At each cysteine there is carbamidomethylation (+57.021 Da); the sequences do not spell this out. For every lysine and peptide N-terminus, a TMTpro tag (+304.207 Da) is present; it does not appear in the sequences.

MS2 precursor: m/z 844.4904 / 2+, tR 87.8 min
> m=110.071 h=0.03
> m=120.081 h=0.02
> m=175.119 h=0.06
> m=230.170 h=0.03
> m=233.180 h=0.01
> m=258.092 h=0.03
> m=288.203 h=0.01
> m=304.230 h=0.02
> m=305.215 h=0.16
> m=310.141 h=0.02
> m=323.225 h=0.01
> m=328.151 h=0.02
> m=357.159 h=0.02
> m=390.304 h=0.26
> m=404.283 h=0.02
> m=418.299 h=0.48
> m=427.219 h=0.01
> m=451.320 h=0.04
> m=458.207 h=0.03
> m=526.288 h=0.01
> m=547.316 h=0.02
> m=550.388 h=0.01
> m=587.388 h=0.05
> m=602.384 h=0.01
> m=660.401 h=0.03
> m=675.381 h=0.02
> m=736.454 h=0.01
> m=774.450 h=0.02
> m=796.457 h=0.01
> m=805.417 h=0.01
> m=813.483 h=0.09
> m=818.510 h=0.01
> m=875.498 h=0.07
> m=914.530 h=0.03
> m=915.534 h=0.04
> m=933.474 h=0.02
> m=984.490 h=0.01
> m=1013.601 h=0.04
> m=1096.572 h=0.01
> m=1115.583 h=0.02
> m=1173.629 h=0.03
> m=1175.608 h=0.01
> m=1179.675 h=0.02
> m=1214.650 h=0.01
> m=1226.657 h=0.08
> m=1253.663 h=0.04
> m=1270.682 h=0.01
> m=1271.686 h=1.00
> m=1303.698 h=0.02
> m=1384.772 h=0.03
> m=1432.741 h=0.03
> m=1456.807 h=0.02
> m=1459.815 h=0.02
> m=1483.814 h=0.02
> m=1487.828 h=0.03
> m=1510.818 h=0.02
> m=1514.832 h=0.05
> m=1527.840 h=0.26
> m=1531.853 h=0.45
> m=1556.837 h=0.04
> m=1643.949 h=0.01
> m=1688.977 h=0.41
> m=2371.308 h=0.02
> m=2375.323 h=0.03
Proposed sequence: IPCVTPETVVIR (confident, 99%)
Modifications: only the fixed ones | Theoretical neutral mass: 1686.9663 Da | Explained intensity: 33% | Bond coverage: 8 of 11 | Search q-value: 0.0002 | Protein: Ankyrin 1 (Ank1, A0A8I5ZJ94) | Precursor neutral mass: 1686.966 Da
Peak assignments:
175.119: y1
288.203: y2
587.388: y5
813.483: y7
914.530: y8
1013.601: y9
1173.629: y10
1270.682: y11
418.299: b1
675.381: b3
774.450: b4
875.498: b5
796.457: y7-NH3
1253.663: y11-NH3
390.304: a1
310.141: int(TPE-H2O)
328.151: int(TPE)
357.159: int(PCV)
427.219: int(VTPE)
458.207: int(PCVT)
526.288: int(PETVV)
305.215: tag ion

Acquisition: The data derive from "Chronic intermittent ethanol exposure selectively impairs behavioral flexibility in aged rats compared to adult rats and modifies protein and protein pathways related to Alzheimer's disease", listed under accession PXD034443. The specimen is from Rattus norvegicus. Conditions of this sample: material: hippocampus; time: young adult (8 weeks old at start); tmt mix: ethanol gavage and water gavage rats; fraction: 7. Enzymatic digestion was performed using trypsin. MS used: Q Exactive HF.